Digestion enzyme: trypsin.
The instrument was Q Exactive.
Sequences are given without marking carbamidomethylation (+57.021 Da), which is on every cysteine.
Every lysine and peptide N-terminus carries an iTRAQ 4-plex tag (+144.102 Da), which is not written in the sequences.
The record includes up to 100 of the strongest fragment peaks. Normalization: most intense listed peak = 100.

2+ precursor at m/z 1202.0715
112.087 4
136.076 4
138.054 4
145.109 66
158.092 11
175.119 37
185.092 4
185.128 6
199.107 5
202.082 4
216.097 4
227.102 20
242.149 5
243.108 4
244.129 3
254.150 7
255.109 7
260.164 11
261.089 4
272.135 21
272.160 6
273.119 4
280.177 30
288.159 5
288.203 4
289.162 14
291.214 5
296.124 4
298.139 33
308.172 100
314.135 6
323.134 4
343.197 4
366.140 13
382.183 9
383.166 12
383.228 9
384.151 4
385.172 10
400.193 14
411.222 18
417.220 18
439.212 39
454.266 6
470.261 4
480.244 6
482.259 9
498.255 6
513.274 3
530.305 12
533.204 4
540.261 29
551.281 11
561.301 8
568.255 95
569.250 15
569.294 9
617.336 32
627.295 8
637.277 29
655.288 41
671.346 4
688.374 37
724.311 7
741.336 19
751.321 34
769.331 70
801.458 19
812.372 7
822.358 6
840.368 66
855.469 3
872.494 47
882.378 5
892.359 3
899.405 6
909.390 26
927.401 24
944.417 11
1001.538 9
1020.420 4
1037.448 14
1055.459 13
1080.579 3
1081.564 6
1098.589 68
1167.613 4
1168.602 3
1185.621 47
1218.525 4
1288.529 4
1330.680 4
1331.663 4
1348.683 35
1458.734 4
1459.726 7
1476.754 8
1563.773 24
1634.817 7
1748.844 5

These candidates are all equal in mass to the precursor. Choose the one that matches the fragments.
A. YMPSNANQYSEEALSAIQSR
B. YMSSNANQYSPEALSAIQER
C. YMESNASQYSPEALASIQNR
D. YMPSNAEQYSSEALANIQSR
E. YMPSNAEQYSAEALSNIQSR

C.

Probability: 99%
Fragment annotation:
175.12	y1
289.16	y2
417.22	y3
530.31	y4
617.34	y5
688.37	y6
801.46	y7
872.49	y8
1001.54	y9
1098.59	y10
1185.62	y11
1348.68	y12
1476.75	y13
1563.77	y14
1634.82	y15
1748.84	y16
308.17	b1
439.21	b2
568.26	b3
655.29	b4
769.33	b5
840.37	b6
927.40	b7
1055.46	b8
1218.53	b9
158.09	y1-17
272.14	y2-17
400.19	y3-17
513.27	y4-17
671.35	y6-17
855.47	y8-17
1080.58	y10-18
1081.56	y10-17
1167.61	y11-18
1168.60	y11-17
1330.68	y12-18
1331.66	y12-17
1458.73	y13-18
1459.73	y13-17
637.28	b4-18
751.32	b5-18
822.36	b6-18
909.39	b7-18
1037.45	b8-18
1288.53	b10-17
280.18	a1
411.22	a2
540.26	a3
627.30	a4
741.34	a5
812.37	a6
899.41	a7
185.09	SP internal
185.13	AL internal
199.11	PE-28 internal
202.08	SN internal
216.10	SQ internal
227.10	PE internal
242.15	IQ internal
243.11	QN internal
254.15	LAS-18 internal
255.11	SNA-18 internal
261.09	ME internal
272.16	LAS internal
273.12	SNA internal
296.12	SPE-18 internal
298.14	PEA internal
314.14	SPE internal
343.20	ALAS internal
385.17	SPEA internal
482.26	PEALA internal
569.29	PEALAS internal
112.09	immonium R-17
136.08	immonium Y
145.11	cleaved tag